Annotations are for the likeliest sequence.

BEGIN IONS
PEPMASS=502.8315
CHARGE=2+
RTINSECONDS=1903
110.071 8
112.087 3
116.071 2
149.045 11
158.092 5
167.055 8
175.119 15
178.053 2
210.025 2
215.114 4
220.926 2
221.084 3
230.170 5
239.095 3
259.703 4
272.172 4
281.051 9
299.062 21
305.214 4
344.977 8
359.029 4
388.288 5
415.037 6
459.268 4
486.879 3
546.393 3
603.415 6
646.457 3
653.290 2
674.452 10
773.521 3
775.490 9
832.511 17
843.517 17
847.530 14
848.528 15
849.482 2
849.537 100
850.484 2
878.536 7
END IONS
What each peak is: 175.119 is y1 +R | 459.268 is y5 | 546.393 is b2 +K[+304.2071]I | 603.415 is b3 +G | 674.452 is b4 +A | 773.521 is b5 +V | 158.092 is y1-17 | 215.114 is y2-17 | 646.457 is a4 | 112.087 is imm R-17 | 305.214 is cleaved tag
Call: K[+304.2071]IGAVGR (low, 60%); else [+304.2071]-KIGAVGR (very low, 10%); else something unlisted (very low, 30%)
Observed mass: 1003.648 Da

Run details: Species in the dataset: Acyrthosiphon pisum and Mus musculus. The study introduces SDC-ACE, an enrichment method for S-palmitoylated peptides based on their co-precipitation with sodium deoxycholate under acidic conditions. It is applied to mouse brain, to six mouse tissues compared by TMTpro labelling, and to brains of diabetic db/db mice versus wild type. The sample: material: tissue membrane protein fraction (pooled TMT mix of six tissues); tmt channels: kidney, heart, brain, liver, brown adipose tissue, white adipose tissue (2 replicates each), tissue mixture; extract: SDC-ACE enriched de-palmitoylated peptides; method: TMTpro labelling, high pH RP fractionation, Orbitrap Exploris 480, HCD; fraction: high pH fraction 05. Protease for the digest: trypsin. Ion dissociation was performed by HCD.